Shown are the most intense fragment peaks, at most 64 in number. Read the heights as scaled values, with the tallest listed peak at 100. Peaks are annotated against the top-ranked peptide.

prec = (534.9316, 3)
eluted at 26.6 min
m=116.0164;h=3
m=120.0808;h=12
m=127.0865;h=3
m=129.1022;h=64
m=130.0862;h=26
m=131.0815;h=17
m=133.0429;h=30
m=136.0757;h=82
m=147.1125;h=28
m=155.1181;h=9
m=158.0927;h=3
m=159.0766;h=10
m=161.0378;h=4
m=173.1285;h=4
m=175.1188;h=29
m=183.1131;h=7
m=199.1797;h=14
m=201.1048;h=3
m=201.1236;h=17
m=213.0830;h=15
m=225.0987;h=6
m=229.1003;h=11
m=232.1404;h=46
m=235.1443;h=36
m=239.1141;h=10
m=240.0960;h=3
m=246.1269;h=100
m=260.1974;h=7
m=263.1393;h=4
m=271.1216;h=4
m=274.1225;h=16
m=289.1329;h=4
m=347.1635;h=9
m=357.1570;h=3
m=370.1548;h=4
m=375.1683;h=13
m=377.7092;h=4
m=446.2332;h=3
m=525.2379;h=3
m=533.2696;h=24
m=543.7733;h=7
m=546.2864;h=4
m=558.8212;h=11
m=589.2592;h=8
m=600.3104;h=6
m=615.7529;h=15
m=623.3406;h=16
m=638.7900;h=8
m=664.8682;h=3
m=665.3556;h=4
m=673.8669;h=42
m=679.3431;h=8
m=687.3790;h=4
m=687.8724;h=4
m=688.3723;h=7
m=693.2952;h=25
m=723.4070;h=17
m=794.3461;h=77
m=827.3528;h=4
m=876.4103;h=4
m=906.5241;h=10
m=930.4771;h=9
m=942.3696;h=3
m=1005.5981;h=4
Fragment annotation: 129.10 = y1-H2O+, 130.09 = y1-NH3+, 133.04 = a1+, 147.11 = y1+, 260.20 = y2+, 271.12 = b2-H2O+, 289.13 = b2+, 377.71 = y6++, 543.77 = y10++, 600.31 = y11++, 615.75 = b11++
Possible peptides: {"C[+57.0215]KDIGSTSHEDILK": "strong"}
Mods: carbamidomethylation on C1
Formula: C66H111N19O25S
Calculated mass: 1601.7719 Da
Precursor error: +0.7 ppm
Cleavages seen: 7 of 13
From protein: SLIT-ROBO Rho GTPase activating protein (DPMN_005058, A0A9D4MPM5)
Position in protein: 128-141
Species: Dreissena polymorpha
Precursor neutral mass: 1601.773 Da

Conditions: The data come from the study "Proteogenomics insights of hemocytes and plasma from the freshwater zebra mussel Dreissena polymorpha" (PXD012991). Taxonomy: Dreissena polymorpha. The protease here was trypsin. The measurements were made on Q Exactive.